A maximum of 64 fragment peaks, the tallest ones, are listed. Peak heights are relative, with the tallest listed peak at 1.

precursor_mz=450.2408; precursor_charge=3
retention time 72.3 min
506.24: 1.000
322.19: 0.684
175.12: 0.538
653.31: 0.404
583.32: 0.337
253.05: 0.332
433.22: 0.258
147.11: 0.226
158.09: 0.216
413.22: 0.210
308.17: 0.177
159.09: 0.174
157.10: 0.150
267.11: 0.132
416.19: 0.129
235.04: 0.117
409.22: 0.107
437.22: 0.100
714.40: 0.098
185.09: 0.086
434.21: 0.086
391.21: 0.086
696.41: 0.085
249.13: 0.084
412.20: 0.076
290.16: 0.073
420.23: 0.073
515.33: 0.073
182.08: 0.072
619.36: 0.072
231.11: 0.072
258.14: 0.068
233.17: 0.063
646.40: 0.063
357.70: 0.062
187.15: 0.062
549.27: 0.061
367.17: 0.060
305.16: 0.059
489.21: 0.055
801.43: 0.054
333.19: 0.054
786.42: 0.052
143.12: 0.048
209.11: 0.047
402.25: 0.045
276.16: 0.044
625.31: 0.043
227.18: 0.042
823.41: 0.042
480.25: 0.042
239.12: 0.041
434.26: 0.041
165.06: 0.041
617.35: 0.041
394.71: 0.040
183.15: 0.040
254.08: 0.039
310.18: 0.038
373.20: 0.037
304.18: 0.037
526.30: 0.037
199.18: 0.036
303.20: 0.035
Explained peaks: {"b4+": 506.24, "b5+": 653.31, "y5+": 583.32, "y1+": 147.11, "y3+": 413.22, "internal GLH": 308.17, "internal GLHE": 437.22, "b3+": 391.21, "y6+": 696.41, "y2-H2O+": 258.14, "b4-NH3+": 489.21, "y2+": 276.16, "a5+": 625.31, "b7+": 823.41, "b3-H2O+": 373.20, "b2+": 304.18, "y4+": 526.30}
Proposed peptide: RFSDFLGLHEK
ID confidence: 99%
Chemical formula: C62H93N17O17; Calculated monoisotopic mass: 1347.6935 Da; Precursor error: +5.2 ppm; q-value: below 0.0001; From protein: PX domain-containing protein (A0A8R2C8T5); Location: 119-129; Precursor neutral mass: 1347.701 Da; Residues whose order the peaks leave open: R1-F2

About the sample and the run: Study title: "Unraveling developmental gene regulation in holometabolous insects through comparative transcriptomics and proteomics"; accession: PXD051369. The origin of the sample is Bombyx mori. Sample details: material: whole animal; time: egg, freshly laid (white); stage: egg. Protein digestion was performed with trypsin. Measured on Orbitrap Exploris 480 (HCD).